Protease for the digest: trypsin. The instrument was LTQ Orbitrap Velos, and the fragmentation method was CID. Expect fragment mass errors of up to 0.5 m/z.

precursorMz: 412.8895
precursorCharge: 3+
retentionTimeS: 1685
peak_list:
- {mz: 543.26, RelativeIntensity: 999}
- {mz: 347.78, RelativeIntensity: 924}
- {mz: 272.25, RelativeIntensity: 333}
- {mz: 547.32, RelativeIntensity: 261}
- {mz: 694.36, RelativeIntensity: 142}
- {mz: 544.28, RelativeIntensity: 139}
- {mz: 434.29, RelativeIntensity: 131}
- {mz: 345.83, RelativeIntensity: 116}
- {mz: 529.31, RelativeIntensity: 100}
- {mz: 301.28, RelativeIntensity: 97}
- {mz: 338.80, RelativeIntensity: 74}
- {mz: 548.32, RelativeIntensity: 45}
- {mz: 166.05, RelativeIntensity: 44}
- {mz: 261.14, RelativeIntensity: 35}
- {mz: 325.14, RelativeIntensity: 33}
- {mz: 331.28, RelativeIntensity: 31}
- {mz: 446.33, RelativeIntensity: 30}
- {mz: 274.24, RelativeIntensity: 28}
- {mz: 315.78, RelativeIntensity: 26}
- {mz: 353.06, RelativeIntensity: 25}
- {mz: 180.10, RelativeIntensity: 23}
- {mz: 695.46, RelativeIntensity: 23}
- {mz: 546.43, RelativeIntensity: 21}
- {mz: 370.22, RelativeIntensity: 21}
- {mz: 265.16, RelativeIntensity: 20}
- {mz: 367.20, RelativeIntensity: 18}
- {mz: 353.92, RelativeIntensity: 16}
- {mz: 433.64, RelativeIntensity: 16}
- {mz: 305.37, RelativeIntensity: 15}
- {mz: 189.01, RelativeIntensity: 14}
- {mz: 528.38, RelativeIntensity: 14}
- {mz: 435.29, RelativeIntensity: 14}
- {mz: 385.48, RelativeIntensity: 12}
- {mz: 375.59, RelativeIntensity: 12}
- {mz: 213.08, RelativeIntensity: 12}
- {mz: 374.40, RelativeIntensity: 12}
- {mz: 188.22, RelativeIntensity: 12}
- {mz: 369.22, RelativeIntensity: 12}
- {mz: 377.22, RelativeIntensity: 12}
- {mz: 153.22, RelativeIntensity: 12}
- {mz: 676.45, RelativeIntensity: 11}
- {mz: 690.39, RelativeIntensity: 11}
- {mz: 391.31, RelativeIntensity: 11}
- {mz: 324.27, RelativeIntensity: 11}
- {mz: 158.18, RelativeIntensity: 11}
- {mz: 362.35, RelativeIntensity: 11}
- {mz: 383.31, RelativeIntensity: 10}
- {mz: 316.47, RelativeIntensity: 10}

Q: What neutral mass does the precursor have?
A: Evaluating 3 × (m/z − 1.00728) gives 1235.647 Da.

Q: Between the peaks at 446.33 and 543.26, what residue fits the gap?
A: Between the peaks lies a gap of 96.93, matching proline (P), for which the residue mass is 97.05.

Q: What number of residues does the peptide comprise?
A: The peptide has 8 residues.

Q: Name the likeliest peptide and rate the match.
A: [+304.2054]-ELM[+15.9949]PDVGR 99%

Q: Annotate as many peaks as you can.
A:
166.05  y(3)(2+)
272.25  y(5)(2+)
331.28  y(3)
345.83  y(6)(2+)
347.78  b(3)(2+)
434.29  b(1)
435.29  b(1) iso1
446.33  y(4)
529.31  b(2)-18
543.26  y(5)
544.28  y(5) iso1
547.32  b(2)
548.32  b(2) iso1
694.36  b(3)
695.46  b(3) iso1

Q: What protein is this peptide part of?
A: Probable E3 ubiquitin-protein ligase HERC4 (Herc4, Q5PQN1, Rattus norvegicus), residues 836 to 843.

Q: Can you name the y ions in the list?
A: y3, y4, y5 and y6.

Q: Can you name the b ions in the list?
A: b1, b2 and b3.

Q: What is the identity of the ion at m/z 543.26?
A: That peak, m/z 543.26, is y(5): the last 5 residues (PDVGR), charge 1+.